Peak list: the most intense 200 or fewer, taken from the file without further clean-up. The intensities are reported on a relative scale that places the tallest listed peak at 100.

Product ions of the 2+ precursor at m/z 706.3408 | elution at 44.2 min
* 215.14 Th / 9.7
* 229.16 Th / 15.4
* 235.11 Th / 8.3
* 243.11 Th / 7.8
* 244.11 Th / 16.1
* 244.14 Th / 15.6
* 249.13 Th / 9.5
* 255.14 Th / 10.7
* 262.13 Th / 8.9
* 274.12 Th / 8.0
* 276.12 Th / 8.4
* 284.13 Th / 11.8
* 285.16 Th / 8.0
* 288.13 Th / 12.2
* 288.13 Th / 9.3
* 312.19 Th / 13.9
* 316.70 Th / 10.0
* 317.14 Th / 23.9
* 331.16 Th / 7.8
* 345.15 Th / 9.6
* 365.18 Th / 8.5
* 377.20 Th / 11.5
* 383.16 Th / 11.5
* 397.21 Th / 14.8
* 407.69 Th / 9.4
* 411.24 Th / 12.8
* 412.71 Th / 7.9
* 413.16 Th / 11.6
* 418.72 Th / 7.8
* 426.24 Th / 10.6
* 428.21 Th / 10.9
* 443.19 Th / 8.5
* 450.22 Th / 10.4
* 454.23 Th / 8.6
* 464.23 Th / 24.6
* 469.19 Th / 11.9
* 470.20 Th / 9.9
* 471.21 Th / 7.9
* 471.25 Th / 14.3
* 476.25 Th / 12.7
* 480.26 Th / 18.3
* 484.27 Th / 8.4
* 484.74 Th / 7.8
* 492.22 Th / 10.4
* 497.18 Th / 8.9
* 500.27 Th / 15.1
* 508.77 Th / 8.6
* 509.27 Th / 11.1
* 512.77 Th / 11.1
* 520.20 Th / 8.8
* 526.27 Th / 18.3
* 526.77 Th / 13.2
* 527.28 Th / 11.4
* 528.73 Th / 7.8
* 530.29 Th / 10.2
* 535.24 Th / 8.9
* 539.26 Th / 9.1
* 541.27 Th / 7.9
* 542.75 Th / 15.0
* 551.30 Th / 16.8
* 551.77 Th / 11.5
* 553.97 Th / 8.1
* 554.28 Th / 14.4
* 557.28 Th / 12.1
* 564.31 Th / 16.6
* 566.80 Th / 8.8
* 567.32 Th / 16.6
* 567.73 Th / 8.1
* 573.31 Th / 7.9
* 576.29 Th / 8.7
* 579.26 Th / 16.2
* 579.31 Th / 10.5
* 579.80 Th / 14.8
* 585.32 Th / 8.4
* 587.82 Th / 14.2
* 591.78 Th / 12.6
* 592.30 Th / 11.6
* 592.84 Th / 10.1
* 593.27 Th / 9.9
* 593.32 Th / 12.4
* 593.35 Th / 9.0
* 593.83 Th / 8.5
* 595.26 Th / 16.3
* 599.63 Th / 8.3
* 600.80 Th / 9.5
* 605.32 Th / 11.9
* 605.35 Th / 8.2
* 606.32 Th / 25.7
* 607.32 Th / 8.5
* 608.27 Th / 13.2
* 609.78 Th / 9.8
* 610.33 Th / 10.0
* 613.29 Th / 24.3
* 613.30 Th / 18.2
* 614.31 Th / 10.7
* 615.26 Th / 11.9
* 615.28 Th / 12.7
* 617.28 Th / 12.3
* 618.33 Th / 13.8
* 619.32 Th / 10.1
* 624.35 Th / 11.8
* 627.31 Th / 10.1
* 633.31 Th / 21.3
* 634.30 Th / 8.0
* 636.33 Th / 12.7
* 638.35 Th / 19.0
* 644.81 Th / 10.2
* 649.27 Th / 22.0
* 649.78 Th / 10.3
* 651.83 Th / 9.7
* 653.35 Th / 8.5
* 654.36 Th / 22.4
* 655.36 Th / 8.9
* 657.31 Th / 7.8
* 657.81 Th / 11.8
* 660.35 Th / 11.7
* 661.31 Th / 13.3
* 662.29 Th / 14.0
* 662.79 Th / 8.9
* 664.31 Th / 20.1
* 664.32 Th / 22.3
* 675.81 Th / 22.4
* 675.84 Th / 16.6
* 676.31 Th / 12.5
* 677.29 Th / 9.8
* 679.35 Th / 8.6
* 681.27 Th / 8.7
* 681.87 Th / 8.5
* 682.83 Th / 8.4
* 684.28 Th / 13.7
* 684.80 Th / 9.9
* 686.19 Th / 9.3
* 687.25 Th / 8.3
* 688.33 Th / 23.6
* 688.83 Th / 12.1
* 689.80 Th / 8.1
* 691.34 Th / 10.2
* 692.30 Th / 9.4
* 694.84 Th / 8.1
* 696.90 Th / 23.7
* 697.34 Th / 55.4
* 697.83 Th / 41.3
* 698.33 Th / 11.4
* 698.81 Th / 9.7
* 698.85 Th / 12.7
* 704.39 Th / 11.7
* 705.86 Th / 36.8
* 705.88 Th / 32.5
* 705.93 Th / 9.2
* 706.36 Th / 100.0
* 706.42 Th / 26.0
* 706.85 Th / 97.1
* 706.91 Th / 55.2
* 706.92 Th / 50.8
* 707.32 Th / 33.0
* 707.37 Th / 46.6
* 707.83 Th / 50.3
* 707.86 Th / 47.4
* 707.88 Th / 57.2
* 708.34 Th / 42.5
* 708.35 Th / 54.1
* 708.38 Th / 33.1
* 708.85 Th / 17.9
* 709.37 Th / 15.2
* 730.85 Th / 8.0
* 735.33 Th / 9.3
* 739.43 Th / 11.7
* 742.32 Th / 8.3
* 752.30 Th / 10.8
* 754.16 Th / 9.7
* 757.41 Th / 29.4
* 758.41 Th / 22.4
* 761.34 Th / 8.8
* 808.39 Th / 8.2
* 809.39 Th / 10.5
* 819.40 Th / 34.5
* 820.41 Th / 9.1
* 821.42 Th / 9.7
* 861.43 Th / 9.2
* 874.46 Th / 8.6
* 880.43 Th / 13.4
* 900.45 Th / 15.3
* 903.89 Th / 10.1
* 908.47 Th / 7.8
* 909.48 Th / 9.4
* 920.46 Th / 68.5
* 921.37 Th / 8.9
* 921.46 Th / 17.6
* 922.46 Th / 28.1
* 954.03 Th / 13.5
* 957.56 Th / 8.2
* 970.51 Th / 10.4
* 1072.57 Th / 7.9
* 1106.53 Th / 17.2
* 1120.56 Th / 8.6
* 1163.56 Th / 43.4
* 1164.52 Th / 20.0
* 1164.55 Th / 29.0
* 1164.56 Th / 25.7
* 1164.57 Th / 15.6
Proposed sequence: FTGWTDVDLTEK
Probability correct: 99%
Modifications: none
Chemical formula: C64H94N14O22
Mass error: +0.2 ppm
Share of listed intensity explained: 14%
Cleavages seen: 7 of 11
From protein: 2,3-bisphosphoglycerate-dependent phosphoglycerate mutase (gpmA, A0AA37NHI8)
Protein positions: 31-42
Protein's organism: Phocaeicola dorei
Observed mass: 1410.667 Da
Fragment ions:
377.20	y3+
605.32	y5+
704.39	y6+
819.40	y7+
920.46	y8+
1106.53	y9+
1163.56	y10+
249.13	b2+
492.22	b4+
593.27	b5+
288.13	b3-H2O+
464.23	a4+
697.34	precursor-H2O++
697.83	precursor-NH3++
698.33	precursor-NH3++ M+1
820.41	y7+ M+1
821.42	y7+ M+2
921.46	y8+ M+1
1164.56	y10+ M+1

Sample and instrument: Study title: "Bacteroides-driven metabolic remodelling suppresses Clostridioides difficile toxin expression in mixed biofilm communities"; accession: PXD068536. Source species: Phocaeicola dorei CL02T00C15. Experimental condition: strain: CL02T00C15; medium: SAB+ broth. Cleavage enzyme: trypsin. Spectra were acquired on timsTOF Pro.